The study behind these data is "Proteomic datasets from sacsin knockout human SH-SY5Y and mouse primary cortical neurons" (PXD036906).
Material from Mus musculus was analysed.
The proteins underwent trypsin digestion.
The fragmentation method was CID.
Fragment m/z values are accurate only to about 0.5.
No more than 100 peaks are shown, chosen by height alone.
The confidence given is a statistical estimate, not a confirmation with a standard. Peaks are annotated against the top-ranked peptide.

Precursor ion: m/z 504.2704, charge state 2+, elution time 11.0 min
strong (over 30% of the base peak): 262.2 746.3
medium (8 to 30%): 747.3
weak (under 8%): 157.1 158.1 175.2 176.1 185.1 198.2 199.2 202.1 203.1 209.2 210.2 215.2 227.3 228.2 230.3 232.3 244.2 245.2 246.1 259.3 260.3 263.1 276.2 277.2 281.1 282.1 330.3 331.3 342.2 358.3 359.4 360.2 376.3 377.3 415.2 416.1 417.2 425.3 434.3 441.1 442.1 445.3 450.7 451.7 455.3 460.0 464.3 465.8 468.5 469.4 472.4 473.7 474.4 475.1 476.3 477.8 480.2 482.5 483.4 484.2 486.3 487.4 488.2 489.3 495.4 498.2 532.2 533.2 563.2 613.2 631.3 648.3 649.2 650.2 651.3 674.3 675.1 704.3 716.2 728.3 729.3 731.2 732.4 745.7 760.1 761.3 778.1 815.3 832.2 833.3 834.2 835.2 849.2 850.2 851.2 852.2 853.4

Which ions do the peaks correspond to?
ion	m/z
y1	175.2
y2	262.2
b5	746.3
y2-NH3	245.2
p-H2O²⁺	495.4
b5 isotope	747.3

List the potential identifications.
[+229.1629]-QSSVDSR
Probability correct: 0.95

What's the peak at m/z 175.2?
m/z 175.2 is y1: the last residue (R), charge 1+.

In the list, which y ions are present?
y1 and y2.

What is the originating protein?
Protein TANC2 (Tanc2, A2A690), residues 34 to 40.